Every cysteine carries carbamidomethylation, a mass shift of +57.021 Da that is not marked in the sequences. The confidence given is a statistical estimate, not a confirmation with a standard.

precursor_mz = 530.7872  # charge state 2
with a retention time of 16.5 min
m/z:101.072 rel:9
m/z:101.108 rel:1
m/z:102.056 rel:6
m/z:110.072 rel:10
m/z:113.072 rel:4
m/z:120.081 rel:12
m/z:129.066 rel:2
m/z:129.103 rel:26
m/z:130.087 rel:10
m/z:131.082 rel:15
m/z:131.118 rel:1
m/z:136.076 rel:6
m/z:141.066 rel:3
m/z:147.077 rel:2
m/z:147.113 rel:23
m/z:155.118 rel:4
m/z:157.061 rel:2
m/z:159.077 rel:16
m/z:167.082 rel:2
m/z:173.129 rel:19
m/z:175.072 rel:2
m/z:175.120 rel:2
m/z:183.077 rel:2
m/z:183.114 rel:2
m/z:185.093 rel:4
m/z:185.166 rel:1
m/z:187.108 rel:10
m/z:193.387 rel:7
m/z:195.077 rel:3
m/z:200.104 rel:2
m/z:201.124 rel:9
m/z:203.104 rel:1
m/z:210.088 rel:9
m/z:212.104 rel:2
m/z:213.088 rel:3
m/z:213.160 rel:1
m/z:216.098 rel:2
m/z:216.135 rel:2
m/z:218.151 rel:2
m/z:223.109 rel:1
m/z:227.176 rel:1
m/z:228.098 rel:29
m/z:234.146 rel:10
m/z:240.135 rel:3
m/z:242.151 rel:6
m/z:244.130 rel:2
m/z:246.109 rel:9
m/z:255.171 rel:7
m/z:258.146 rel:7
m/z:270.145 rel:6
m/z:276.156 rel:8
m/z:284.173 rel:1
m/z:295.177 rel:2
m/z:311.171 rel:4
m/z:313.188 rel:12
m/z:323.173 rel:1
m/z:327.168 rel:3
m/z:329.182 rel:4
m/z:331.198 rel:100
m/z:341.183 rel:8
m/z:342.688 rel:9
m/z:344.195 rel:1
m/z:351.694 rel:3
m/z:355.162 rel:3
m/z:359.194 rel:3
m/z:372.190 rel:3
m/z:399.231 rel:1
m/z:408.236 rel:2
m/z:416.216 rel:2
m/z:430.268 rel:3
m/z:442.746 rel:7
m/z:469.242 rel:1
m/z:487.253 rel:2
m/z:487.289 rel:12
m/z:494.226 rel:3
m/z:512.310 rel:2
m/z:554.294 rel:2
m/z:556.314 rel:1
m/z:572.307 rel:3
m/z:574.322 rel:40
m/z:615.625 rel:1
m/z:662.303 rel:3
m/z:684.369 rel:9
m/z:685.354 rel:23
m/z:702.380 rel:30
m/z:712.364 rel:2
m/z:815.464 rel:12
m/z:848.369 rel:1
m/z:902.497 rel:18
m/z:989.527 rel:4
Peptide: ASSLQSGVPSK
Confidence: 99%
Formula: C44H77N13O17
Theoretical neutral mass: 1059.5560 Da
Mass error: +3.6 ppm
Share of listed intensity explained: 77%
Bonds covered: 10 of 10
Protein: Immunoglobulin kappa variable 1-16 (IGKV1-16, P04430)
Protein positions: 73-83
Organism: Homo sapiens
Marked peaks: {"Imm-Q": 101.072, "Imm-K": 101.108, "y1-H2O": 129.103, "y1-NH3": 130.087, "a2": 131.082, "b2-H2O": 141.066, "int(SS-CO)": 147.077, "y1": 147.113, "int(SS-H2O)": 157.061, "b2": 159.077, "int(PS-H2O)": 167.082, "int(SL-CO)": 173.129, "int(SS)": 175.072, "int(SL-H2O)": 183.114, "int(PS)": 185.093, "int(SL)": 201.124, "int(QS)": 216.098, "y2-H2O": 216.135, "b3-H2O": 228.098, "y2": 234.146, "int(LQ)": 242.151, "int(SGV)": 244.130, "b3": 246.109, "int(SLQ-H2O)": 311.171, "y3-H2O": 313.188, "int(SLQ)": 329.182, "y3": 331.198, "b4-H2O": 341.183, "y7-H2O++": 342.688, "y7++": 351.694, "b4": 359.194, "int(QSGV)": 372.190, "y8-H2O++": 399.231, "y8++": 408.236, "int(SSLQ)": 416.216, "y4": 430.268, "y9-H2O++": 442.746, "b5-H2O": 469.242, "b5": 487.253, "y5": 487.289, "y6-H2O": 556.314, "y6": 574.322, "y7-H2O": 684.369, "y7-NH3": 685.354, "y7": 702.380, "b8-H2O": 712.364, "y8": 815.464, "y9": 902.497, "y10": 989.527}

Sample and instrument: The sample is from Homo sapiens. Sample details: material: blood plasma; clinical group: obesity; extract: undepleted plasma digest. MS/MS fragmentation: HCD.